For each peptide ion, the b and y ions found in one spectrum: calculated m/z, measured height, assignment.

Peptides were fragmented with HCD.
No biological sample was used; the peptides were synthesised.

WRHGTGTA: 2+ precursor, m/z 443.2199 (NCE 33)
191.103; 49 y2
269.138; 34 b4 2+
343.188; 100 b2
348.172; 68 b6 2+
398.696; 19 b7 2+
480.247; 42 b3
537.268; 36 b4
638.316; 34 b5
695.337; 79 b6
699.353; 22 y7

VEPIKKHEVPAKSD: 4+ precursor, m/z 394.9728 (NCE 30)
134.045; 20 y1
221.077; 18 y2
229.118; 38 b2
259.134; 55 y5 2+
349.172; 28 y3
416.756; 54 b7 2+
420.209; 28 y4
450.258; 26 y12 3+
493.272; 68 y13 3+
517.262; 100 y5
569.814; 7 y10 2+
832.504; 9 b7

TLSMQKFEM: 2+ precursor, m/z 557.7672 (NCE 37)
150.058; 54 y1
215.139; 100 b2
279.101; 6 y2
302.171; 29 b3
426.169; 7 y3
433.212; 9 b4
554.264; 73 y4
561.270; 4 b5
682.323; 20 y5
689.365; 2 b6
813.363; 8 y6
836.433; 9 b7
900.395; 25 y7
965.476; 4 b8

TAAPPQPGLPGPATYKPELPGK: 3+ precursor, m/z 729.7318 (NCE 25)
147.113; 3 y1
173.092; 33 b2
244.129; 26 b3
301.187; 24 y3
341.182; 18 b4
414.271; 6 y4
466.266; 4 y8 2+
566.293; 19 b6
629.346; 4 y12 2+
640.366; 18 y6
677.872; 45 y13 2+
720.367; 4 b8
762.925; 6 y15 2+
811.451; 100 y16 2+
822.941; 8 b17 2+
833.452; 5 b9
924.007; 74 y18 2+
931.525; 6 y8
972.533; 81 y19 2+
1008.052; 7 y20 2+
1354.737; 8 y13
1621.895; 4 y16

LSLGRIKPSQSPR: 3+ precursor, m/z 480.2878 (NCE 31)
175.119; 4 y1
201.123; 8 b2
272.172; 2 y2
336.177; 14 y6 2+
359.204; 4 y3
400.225; 2 y7 2+
433.285; 3 b8 2+
487.262; 6 y4
527.330; 1 b5
563.328; 17 y10 2+
574.294; 8 y5
619.870; 48 y11 2+
640.414; 1 b6
663.386; 100 y12 2+
671.347; 22 y6
768.509; 13 b7
799.442; 1 y7

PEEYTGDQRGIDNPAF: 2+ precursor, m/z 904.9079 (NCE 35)
166.086; 6 y1
227.103; 100 b2
237.123; 13 y2
334.176; 30 y3
356.145; 79 b3
448.219; 2 y4
519.209; 13 b4
538.736; 1 b9 2+
567.247; 3 b10 2+
620.256; 3 b5
623.789; 1 b11 2+
677.278; 2 b6
681.302; 10 b12 2+
733.352; 1 y7
738.323; 8 b13 2+
786.850; 2 b14 2+
792.305; 5 b7
822.368; 1 b15 2+
856.382; 9 y15 2+
889.453; 3 y8
920.363; 1 b8
1017.511; 29 y9
1076.464; 4 b9
1132.538; 4 y10
1133.486; 4 b10
1189.560; 14 y11
1246.570; 6 b11
1290.607; 17 y12
1361.597; 23 b12
1453.671; 9 y13
1475.640; 16 b13
1582.713; 8 y14
1711.756; 3 y15